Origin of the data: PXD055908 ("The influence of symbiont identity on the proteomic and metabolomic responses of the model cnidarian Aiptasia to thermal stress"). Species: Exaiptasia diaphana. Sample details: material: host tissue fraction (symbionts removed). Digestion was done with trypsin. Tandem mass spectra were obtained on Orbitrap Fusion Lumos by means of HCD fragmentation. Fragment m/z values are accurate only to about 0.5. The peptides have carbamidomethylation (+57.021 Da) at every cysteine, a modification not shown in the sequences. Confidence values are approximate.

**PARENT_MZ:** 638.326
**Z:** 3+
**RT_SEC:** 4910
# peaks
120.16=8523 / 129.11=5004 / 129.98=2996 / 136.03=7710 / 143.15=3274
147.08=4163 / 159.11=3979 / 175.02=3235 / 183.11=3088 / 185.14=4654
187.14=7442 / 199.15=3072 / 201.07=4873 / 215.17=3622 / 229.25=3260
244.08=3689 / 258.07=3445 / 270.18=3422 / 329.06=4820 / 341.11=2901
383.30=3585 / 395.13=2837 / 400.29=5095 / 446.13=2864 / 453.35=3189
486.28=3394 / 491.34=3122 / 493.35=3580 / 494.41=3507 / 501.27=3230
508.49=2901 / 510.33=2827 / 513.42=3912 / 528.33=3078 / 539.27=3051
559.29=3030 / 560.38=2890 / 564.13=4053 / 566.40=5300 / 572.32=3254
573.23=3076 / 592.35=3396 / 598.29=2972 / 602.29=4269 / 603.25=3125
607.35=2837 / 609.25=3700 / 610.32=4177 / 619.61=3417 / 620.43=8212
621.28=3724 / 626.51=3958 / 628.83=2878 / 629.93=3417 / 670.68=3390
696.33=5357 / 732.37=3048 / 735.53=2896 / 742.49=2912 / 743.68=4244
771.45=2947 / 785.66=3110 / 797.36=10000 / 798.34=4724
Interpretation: DAAAAILVYDITSDATFR [confident, 99%]
Modifications: none; Elemental formula: C85H133N21O29; Explained intensity: 31%; Bonds covered: 9 of 17; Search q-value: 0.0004; Taxon: Exaiptasia diaphana; Order taken from the database: D1-A2, V8-I11, D14-F17
Matched peaks: F immonium (120.16), Y immonium (136.03), a2 (159.11), y1 (175.02), b2 (187.14), b3 (258.07), b4 (329.06), b5 (400.29), y9++ or b6 (513.42), a7 (598.29), y5 (609.25), b7 (626.51), y6 (696.33), y7 (797.36), y7 isotope (798.34)